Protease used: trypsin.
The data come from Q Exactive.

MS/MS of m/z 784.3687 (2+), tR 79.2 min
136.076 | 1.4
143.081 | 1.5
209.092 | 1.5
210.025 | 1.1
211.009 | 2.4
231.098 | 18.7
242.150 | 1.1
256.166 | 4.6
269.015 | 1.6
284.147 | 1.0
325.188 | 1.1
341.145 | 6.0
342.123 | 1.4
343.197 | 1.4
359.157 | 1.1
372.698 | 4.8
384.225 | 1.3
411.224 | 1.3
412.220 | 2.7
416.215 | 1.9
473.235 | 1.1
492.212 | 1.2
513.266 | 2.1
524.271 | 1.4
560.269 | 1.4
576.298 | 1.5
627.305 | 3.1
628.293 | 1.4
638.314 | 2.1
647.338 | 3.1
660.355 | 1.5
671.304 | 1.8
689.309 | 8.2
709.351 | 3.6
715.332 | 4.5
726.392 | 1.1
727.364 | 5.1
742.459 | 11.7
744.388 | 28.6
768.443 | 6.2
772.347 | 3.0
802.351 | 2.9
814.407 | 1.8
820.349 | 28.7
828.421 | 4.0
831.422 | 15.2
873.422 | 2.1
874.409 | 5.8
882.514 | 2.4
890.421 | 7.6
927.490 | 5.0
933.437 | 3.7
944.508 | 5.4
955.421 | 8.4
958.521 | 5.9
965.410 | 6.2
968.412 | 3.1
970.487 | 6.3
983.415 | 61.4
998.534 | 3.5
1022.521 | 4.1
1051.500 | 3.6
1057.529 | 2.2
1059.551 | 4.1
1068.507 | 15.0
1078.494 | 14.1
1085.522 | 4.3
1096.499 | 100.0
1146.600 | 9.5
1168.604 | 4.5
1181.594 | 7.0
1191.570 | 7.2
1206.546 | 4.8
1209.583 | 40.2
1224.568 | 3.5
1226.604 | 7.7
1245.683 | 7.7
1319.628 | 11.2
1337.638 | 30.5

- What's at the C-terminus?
  D, aspartate.

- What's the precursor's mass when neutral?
  That works out to 1566.723 Da: (m/z − 1.00728) × 2.

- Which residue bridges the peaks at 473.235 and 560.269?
  Gap: 87.034 | Match: serine (S) | Residue mass: 87.032

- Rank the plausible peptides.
  KGGETSEMYLIQPD
Confidence: 0.99

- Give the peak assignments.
  136.076: imm Y
231.098: y2
242.150: internal-IQ
341.145: y3-H2O
359.157: y3
473.235: b5
492.212: b9++
560.269: b6
671.304: b7-H2O
689.309: b7
820.349: b8
955.421: a9
965.410: b9-H2O
983.415: b9
1068.507: a10
1078.494: b10-H2O
1096.499: b10
1181.594: a11
1191.570: b11-H2O
1209.583: b11
1319.628: b12-H2O
1337.638: b12

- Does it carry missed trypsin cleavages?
  The number of missed sites is 1: after K1.

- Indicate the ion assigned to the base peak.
  Identity of m/z 1096.499: b10 - the first 10 residues (KGGETSEMYL), charge 1+.

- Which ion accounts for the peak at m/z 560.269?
  m/z 560.269: b6, the first 6 residues (KGGETS), charge 1+.